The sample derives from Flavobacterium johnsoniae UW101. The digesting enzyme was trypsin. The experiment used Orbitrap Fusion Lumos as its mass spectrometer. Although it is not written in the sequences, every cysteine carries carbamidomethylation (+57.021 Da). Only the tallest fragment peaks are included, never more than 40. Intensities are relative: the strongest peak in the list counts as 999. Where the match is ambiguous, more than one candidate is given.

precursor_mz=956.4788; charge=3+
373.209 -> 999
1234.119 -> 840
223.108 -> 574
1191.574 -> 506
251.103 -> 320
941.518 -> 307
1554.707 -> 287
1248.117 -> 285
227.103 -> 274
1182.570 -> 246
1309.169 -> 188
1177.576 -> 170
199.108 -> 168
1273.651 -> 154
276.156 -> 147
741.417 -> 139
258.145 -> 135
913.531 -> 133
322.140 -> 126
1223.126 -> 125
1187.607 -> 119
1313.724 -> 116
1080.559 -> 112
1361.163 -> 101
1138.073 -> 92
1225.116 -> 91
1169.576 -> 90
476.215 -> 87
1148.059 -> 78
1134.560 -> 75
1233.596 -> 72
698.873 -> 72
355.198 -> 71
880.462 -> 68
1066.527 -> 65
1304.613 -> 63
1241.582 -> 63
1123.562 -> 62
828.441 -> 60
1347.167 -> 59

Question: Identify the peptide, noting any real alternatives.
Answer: SYATAVDYDVRPTDRPGMSVISIPEK
Estimated probability: 0.99

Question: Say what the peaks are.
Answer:
int(PT)	199.108
a2	223.108
int(PE)	227.103
b2	251.103
y2-H2O	258.145
y2	276.156
b3	322.140
y3-H2O	355.198
y3	373.209
b5-H2O	476.215
y17++	941.518
y19++	1080.559
y20++	1138.073
b21++	1148.059
b22-H2O++	1182.570
y21++	1187.607
b22++	1191.574
y22++	1223.126
b11	1241.582
b23++	1248.117
y23++	1273.651
y24++	1309.169
y12	1313.724
b25++	1361.163
b14	1554.707

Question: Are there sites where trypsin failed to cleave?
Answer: Count: 0.